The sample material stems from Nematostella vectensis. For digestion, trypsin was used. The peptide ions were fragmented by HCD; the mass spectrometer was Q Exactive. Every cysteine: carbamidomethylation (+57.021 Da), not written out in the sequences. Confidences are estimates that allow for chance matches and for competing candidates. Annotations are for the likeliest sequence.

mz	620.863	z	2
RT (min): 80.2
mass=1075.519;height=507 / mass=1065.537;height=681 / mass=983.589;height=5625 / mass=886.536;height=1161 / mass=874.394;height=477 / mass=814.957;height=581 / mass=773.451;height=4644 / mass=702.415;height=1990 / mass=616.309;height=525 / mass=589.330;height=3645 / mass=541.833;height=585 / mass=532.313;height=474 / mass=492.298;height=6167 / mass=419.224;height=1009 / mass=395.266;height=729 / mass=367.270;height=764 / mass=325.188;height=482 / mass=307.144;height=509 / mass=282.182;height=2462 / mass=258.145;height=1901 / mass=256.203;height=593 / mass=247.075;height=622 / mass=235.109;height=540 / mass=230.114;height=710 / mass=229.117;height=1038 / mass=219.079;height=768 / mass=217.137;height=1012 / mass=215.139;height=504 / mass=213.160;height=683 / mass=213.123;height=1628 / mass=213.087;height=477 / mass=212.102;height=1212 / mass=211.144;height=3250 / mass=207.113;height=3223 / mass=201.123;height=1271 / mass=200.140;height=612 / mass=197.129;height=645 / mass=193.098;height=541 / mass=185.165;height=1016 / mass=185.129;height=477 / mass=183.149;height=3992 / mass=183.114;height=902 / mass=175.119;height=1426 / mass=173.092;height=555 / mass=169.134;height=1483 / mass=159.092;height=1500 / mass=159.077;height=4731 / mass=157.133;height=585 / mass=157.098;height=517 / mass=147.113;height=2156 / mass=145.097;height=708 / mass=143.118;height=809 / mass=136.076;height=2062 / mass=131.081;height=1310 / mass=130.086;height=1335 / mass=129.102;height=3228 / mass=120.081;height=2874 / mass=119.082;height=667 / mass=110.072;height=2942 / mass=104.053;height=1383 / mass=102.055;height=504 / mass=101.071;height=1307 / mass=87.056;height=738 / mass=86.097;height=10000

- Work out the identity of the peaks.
  y1 147.11 | y4 419.22 | y5 532.31 | y6 589.33 | y7 702.42 | y8 773.45 | y9 886.54 | y10 983.59 | y10 2+ 492.30 | y11 2+ 541.83 | b2 159.08 | b3 258.15 | y1-H2O 129.10 | y1-NH3 130.09 | a2 131.08 | internal LA-CO 157.13 | internal VP-CO 169.13 | internal LS-H2O 183.11 | internal PL-CO 183.15 | internal LA 185.13 | internal VP 197.13 | internal LS 201.12 | internal PL 211.14 | internal PLA 282.18 | internal PLAI 395.27 | imm. L/I 86.10 | imm. Q 101.07

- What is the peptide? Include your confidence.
  SAVPLAIGLSGQK
Assignment confidence: 90%

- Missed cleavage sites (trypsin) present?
  None.

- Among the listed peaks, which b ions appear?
  b2 and b3.